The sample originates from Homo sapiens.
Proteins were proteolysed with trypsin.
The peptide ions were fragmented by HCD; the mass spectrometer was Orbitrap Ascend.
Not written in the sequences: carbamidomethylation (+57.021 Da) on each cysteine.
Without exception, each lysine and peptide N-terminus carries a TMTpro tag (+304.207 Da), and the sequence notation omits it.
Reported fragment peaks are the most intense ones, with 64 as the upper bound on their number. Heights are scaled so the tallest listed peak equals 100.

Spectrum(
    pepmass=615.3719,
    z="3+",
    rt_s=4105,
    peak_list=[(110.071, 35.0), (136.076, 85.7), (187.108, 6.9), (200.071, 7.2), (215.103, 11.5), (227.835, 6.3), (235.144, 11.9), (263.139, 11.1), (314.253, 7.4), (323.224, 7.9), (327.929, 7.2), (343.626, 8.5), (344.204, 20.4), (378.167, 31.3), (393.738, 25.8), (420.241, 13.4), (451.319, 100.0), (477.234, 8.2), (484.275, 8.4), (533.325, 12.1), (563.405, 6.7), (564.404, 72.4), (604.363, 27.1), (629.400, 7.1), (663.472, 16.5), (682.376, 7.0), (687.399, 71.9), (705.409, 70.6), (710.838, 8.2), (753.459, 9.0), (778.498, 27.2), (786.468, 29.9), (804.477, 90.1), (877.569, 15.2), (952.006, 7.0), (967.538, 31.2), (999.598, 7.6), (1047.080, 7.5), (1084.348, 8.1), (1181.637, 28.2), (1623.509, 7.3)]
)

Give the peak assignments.
| m/z | ion |
|---|---|
| 136.076 | Y immonium |
| 187.108 | internal VD-28 |
| 215.103 | internal VD |
| 235.144 | internal VY-28 |
| 263.139 | internal VY |
| 378.167 | internal YVD |
| 420.241 | b1 |
| 451.319 | y1 |
| 477.234 | internal VYVD |
| 533.325 | b2 |
| 564.404 | y2 |
| 604.363 | b3 |
| 663.472 | y3 |
| 687.399 | b4-18 |
| 705.409 | b4 |
| 778.498 | y4 |
| 786.468 | b5-18 |
| 804.477 | b5 |
| 877.569 | y5 |
| 967.538 | b6 |
| 1181.637 | b8 |

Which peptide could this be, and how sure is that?
DLATVYVDVLK (very strong)

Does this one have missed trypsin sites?
There are none.

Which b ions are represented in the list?
b1, b2, b3, b4, b5, b6 and b8.

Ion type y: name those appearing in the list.
y1, y2, y3, y4 and y5.

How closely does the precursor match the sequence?
m/z (calc) = 615.3723; error = -0.7 ppm.